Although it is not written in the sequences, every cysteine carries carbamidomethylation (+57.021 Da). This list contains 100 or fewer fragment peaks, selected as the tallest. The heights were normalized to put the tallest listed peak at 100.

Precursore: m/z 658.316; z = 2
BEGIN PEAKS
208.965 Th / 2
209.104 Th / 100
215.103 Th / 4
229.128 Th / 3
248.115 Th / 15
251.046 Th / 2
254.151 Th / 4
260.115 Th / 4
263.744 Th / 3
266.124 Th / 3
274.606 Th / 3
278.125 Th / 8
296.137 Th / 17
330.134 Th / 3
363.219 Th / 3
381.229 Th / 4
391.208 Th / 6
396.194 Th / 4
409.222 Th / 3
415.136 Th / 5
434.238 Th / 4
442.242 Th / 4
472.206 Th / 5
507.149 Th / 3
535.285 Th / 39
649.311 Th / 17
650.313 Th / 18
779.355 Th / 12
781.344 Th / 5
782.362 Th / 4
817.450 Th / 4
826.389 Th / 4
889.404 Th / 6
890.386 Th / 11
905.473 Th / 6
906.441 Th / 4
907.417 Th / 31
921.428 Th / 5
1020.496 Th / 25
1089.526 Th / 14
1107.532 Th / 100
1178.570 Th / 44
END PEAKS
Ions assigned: 434.238 [y4] | 535.285 [y5] | 650.313 [y6] | 779.355 [y7] | 907.417 [y8] | 1020.496 [y9] | 1107.532 [y10] | 1178.570 [y11] | 209.104 [b2] | 296.137 [b3] | 409.222 [b4] | 781.344 [b7] | 229.128 [y2-NH3] | 889.404 [y8-H2O] | 890.386 [y8-NH3] | 1089.526 [y10-H2O] | 278.125 [b3-H2O] | 391.208 [b4-H2O] | 381.229 [a4] | 649.311 [p-H2O++]
Match: HASIQEDTSTAR
Reliability: 99%
Other possibilities: none found
Mods: none
Molecular formula: C52H86N18O22
Share of listed intensity explained: 83%
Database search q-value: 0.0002
Protein match: 5-hydroxytryptamine receptor 3C-like isoform X1 (LOC113509247, A0ABM3MTL6)
Observed mass: 1314.617 Da
Residues whose order the peaks leave open: S9-R12

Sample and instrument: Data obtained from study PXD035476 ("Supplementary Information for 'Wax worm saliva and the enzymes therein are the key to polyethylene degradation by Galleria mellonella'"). The sample comes from Galleria mellonella. Experimental condition: material: saliva; time: larva; medium: beeswax. Digestion: trypsin. Data acquired on Q Exactive HF.